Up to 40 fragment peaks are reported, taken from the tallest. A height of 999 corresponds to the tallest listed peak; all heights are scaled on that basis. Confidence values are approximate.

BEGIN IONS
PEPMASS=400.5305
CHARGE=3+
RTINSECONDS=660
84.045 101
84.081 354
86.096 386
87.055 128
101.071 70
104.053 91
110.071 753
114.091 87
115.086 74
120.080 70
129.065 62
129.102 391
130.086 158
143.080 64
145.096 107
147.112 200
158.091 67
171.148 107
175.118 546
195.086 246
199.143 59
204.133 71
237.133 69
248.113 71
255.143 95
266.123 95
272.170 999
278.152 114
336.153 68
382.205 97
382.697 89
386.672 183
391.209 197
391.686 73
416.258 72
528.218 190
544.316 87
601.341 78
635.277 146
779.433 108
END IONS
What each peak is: 147.112 y(1) +K; 278.152 y(2) +M; 635.277 y(7); 386.672 y(8)++ +H; 129.102 y(1)-H2O; 130.086 y(1)-NH3; 87.055 a(1); 84.045 imm(E-H2O); 84.081 imm(K-NH3); 86.096 imm(L/I); 104.053 imm(M); 110.071 imm(H)
Putative IDs:
1. NTLVHGGGGEMK: 0.90
Mods: none
Formula: C49H82N16O17S
Calculated monoisotopic mass: 1198.5765 Da
Error: -5.6 ppm
Backbone bonds with an ion: 4 of 11
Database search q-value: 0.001
Organism: Nitrospira moscoviensis
Residues whose order the peaks leave open: N1-V4, G6-E10

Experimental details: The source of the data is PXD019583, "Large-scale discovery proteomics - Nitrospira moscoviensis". The sample was obtained from Nitrospira moscoviensis. The sample: run type: fraction series; strain: M-1; genome: NZ_CP011801.1; material: cells; medium: NOB mineral salts medium with nitrite; setting: membrane bioreactor, steady state; extract: soluble protein fraction, high pH reversed-phase fractionated; fraction: high pH fraction 2. Proteins were cut into peptides with trypsin. Instrument used: Q Exactive.